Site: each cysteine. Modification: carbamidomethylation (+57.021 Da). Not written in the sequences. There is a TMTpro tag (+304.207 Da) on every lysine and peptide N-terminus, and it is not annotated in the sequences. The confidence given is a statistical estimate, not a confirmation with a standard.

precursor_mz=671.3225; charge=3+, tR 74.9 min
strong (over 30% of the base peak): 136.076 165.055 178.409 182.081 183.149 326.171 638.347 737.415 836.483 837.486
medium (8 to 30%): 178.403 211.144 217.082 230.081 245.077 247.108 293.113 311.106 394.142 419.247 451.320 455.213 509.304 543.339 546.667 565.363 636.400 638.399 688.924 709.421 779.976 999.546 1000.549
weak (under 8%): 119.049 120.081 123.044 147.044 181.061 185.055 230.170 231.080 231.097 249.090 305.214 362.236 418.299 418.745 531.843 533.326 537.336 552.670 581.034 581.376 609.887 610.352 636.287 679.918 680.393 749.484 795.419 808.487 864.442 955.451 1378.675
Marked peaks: y1+ (182.081), y5+ (636.287), b1+ (362.236), b2+ (509.304), b3+ (638.347), b4+ (737.415), b5+ (836.483), b6+ (999.546), y2-H2O+ (293.113), a3+ (610.352), a4+ (709.421), a5+ (808.487), int(PID) (326.171), int(EPID) (455.213), immonium F (120.081), immonium Y (136.076), cleaved tag (305.214)
Match: GFEVVYM[+15.9949]TEPIDEY
How sure: 99%
Other possibilities: none in contention
Modified residues: oxidation on M7
Elemental formula: C86[13C]7H135N15[15N]2O30S
Precursor mass error: -0.0 ppm
Neutral mass: 2010.946 Da
Order taken from the database: M7-E9, P10-E13

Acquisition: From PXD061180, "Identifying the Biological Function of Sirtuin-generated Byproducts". Sample organism: Homo sapiens. Sample conditions: strain: HCT116; material: cell lysate; extract: soluble fraction after 48-58 °C heat gradient; multiplexed treatments: water control, O-acetyl-ADP-ribose, ADP-ribose, nicotinamide, NAD, AMP (1 mM each). Peptides were generated by digestion with trypsin. The peptide ions were fragmented by HCD; the mass spectrometer was Orbitrap Fusion Lumos.